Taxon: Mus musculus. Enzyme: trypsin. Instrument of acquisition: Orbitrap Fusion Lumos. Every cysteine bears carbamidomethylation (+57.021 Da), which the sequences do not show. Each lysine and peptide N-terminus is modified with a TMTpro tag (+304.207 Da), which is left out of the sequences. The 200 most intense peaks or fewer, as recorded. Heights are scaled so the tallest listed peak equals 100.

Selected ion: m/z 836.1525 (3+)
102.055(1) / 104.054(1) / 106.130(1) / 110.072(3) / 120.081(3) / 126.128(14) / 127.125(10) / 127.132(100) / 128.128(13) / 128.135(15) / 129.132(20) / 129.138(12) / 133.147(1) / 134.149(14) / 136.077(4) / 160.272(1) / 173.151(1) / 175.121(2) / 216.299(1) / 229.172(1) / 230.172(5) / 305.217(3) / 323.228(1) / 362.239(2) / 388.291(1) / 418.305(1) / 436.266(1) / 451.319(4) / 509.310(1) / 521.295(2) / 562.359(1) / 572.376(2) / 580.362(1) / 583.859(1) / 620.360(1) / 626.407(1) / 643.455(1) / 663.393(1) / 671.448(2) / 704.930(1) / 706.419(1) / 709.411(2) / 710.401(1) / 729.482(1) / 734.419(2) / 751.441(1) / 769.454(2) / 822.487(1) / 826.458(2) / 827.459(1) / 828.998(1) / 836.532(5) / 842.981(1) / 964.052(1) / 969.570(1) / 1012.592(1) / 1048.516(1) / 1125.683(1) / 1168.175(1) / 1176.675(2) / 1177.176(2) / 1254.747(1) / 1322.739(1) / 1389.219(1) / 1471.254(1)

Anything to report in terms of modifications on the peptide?
No reportable modification.

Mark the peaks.
451.319: y1
580.362: y2
709.411: y3
822.487: y4
969.570: y5
521.295: b2
620.360: b3
734.419: b4
583.859: b5++
704.930: b7++
769.454: b8++
842.981: b9++
964.052: b11++
562.359: y2-H2O
1322.739: y8-H2O
102.055: imm(E)
120.081: imm(F)
305.217: intact tag
126.128: tag reporter
127.125: tag reporter
127.132: tag reporter
128.128: tag reporter
128.135: tag reporter
129.132: tag reporter
129.138: tag reporter
133.147: tag reporter
134.149: tag reporter

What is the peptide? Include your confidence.
TDVNKIEEFLEEK, 99%

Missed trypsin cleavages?
It contains 1, located after K5.

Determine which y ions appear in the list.
y1, y2, y3, y4 and y5.

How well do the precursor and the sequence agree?
Using the theoretical m/z of 836.1455, one obtains an error of +8.3 ppm.

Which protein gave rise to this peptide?
Chloride intracellular channel protein 6 (Clic6, Q8BHB9), residues 430 to 442.